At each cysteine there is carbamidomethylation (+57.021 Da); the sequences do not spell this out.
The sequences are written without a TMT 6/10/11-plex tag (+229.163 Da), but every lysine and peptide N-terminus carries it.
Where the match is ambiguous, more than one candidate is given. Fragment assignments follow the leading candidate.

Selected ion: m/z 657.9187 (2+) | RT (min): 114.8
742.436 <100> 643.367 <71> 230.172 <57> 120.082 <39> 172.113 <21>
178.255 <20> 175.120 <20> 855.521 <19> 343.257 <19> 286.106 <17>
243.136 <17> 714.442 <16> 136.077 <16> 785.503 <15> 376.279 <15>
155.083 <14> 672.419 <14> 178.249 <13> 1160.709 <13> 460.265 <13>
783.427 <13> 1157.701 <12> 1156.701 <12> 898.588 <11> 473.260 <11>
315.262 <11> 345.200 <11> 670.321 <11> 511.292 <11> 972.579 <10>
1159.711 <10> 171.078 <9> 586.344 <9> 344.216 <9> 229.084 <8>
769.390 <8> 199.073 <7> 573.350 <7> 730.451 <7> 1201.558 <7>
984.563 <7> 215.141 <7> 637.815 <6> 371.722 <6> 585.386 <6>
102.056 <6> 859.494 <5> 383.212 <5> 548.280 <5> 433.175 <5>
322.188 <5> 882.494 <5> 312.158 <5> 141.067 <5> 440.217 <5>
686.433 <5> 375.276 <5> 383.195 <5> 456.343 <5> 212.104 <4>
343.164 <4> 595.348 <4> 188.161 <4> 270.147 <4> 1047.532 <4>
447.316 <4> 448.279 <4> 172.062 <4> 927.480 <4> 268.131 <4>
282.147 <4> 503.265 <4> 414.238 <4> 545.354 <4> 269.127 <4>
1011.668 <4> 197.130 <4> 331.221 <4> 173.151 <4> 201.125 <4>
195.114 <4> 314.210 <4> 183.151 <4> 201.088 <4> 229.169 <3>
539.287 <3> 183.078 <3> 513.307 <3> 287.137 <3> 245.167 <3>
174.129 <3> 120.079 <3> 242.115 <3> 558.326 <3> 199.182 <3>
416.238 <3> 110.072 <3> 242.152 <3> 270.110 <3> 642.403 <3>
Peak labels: {"y1 +R": 175.120, "y6": 730.451, "y7 +E": 859.494, "y8 +I": 972.579, "b1 +L": 343.257, "b2 +I": 456.343, "b3 +E": 585.386, "b4 +S": 672.419, "b5 +L": 785.503, "b6 +L": 898.588, "b7 +L": 1011.668, "y2-NH3": 287.137, "y4-NH3": 513.307, "a1": 315.262, "imm E": 102.056, "whole tag": 230.172}
Shortlist:
* LIESLLLER, 0.90
Modified residues: only the fixed ones
Monoisotopic mass: 1313.8121 Da
Matched intensity: 20%
Backbone bonds with an ion: 8 of 8
From protein: Sigma54 specific transcriptional regulator, Fis family (Dhaf_4608, B8FXK8)
Neutral mass: 1313.823 Da

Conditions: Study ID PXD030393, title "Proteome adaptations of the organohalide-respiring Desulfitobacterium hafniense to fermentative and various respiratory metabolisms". Sample source (organism): Desulfitobacterium hafniense DCB-2. The sample: strain: DCB-2; material: cells; extract: OFF-Gel peptide fraction; fraction: 01. Digestion protease: trypsin. Spectra from Orbitrap Fusion Lumos, fragmentation method HCD.